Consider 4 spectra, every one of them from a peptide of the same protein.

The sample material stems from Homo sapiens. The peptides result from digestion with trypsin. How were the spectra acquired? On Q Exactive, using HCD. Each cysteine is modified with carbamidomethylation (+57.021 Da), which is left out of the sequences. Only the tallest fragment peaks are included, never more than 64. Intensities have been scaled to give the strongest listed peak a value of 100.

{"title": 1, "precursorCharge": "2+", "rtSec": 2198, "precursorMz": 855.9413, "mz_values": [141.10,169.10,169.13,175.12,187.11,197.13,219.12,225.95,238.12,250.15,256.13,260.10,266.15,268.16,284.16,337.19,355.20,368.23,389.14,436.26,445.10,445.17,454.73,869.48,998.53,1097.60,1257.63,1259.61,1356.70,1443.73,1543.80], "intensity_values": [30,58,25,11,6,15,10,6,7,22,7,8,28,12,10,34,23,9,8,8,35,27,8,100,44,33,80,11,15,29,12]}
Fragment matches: 175.12 = y1, 869.48 = y8, 998.53 = y9, 1097.60 = y10, 1257.63 = y11, 1356.70 = y12, 1443.73 = y13, 169.10 = b2, 268.16 = b3, 355.20 = b4, 368.23 = y3-NH3, 250.15 = b3-H2O, 337.19 = b4-H2O, 436.26 = b5-H2O, 141.10 = a2, 169.13 = int. PV-CO, 187.11 = int. VS, 197.13 = int. PV, 260.10 = int. VC, 266.15 = int. PVS-H2O, 284.16 = int. PVS
Best match: APVSVCVEPTASQPLR [0.99]

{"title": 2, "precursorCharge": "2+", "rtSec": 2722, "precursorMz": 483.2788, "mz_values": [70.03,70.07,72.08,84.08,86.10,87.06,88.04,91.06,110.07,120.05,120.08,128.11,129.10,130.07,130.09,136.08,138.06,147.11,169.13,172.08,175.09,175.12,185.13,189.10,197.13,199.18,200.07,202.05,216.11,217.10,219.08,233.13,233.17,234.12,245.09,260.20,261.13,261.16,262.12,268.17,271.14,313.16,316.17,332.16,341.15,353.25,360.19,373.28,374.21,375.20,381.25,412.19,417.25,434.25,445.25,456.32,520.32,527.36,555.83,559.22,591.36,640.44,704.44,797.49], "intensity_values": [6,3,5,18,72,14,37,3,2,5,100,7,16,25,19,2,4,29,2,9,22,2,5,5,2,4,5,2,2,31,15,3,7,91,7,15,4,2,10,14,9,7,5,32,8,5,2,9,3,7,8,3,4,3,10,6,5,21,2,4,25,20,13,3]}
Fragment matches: 147.11 = y1, 260.20 = y2, 373.28 = y3, 520.32 = y4, 591.36 = y5, 704.44 = y6, 262.12 = b2, 375.20 = b3, 129.10 = y1-H2O, 130.09 = y1-NH3, 456.32 = y4-CH4SO, 527.36 = y5-CH4SO, 640.44 = y6-CH4SO, 245.09 = b2-NH3, 87.06 = a1, 234.12 = a2, 185.13 = int. LA, 219.08 = int. AM[Oxidation], 233.13 = int. M[Oxidation]L-CO, 233.17 = int. FL-CO, 261.13 = int. M[Oxidation]L, 261.16 = int. FL, 332.16 = int. LAM[Oxidation], 374.21 = int. M[Oxidation]LI, 445.25 = int. LAM[Oxidation]L, 84.08 = imm K-NH3, 86.10 = imm L/I, 120.08 = imm F
Best match: NFLAM[Oxidation]LIK [0.99]

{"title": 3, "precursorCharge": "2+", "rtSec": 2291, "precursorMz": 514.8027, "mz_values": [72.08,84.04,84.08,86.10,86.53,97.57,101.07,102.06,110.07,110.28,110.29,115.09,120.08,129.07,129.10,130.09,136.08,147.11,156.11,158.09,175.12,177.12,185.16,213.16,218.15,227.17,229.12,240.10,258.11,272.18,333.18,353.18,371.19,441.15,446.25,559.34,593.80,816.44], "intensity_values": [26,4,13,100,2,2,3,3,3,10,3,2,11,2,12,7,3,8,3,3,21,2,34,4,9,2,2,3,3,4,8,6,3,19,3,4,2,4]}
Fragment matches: 147.11 = y1, 218.15 = y2, 333.18 = y3, 446.25 = y4, 559.34 = y5, 816.44 = y7, 213.16 = b2, 129.10 = y1-H2O, 130.09 = y1-NH3, 185.16 = a2, 227.17 = int. LL, 229.12 = int. VE, 240.10 = int. EQ-H2O, 258.11 = int. EQ, 353.18 = int. EQL-H2O, 371.19 = int. EQL, 72.08 = imm V, 84.04 = imm E-H2O, 84.08 = imm K-NH3, 86.10 = imm L/I, 101.07 = imm Q, 102.06 = imm E
Best match: LVEQLLDAK [0.99]

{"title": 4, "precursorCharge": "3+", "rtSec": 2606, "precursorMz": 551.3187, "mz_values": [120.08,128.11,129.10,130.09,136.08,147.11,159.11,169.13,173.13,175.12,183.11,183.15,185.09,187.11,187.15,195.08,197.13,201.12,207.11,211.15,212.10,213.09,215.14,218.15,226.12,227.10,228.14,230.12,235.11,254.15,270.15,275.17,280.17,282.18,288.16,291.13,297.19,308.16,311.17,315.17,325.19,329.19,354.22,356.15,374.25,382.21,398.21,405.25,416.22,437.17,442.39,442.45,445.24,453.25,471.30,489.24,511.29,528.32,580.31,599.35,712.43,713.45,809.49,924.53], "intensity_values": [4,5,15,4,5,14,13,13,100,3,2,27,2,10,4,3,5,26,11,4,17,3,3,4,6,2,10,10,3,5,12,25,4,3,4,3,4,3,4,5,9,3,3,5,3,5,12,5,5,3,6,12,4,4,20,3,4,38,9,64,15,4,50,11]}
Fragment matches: 147.11 = y1, 218.15 = y2, 275.17 = y3, 471.30 = y5, 528.32 = y6, 599.35 = y7, 712.43 = y8, 809.49 = y9, 405.25 = y9++, 201.12 = b2, 288.16 = b3, 129.10 = y1-H2O, 130.09 = y1-NH3, 511.29 = y6-NH3, 183.11 = b2-H2O, 270.15 = b3-H2O, 173.13 = a2, 159.11 = int. VS-CO, 169.13 = int. PV-CO, 183.15 = int. PL-CO, 187.11 = int. VS, 187.15 = int. TL-CO, 197.13 = int. PV, 211.15 = int. PL, 212.10 = int. NP, 215.14 = int. TL, 226.12 = int. AGP, 228.14 = int. VQ, 230.12 = int. QT, 254.15 = int. GPV, 282.18 = int. PLA, 311.17 = int. GPVG, 315.17 = int. SVQ, 325.19 = int. LNP, 329.19 = int. VQT, 416.22 = int. SVQT
Best match: TVSVQTLNPLAGPVGAK [0.95]

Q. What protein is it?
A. Transcription initiation factor TFIID subunit 4B (TAF4B, Q92750).

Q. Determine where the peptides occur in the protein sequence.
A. APVSVCVEPTASQPLR (48-63), NFLAMLIK (264-271), LVEQLLDAK (289-297), TVSVQTLNPLAGPVGAK (390-406).

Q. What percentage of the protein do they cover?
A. Of 862 residues, they cover 50 (6%).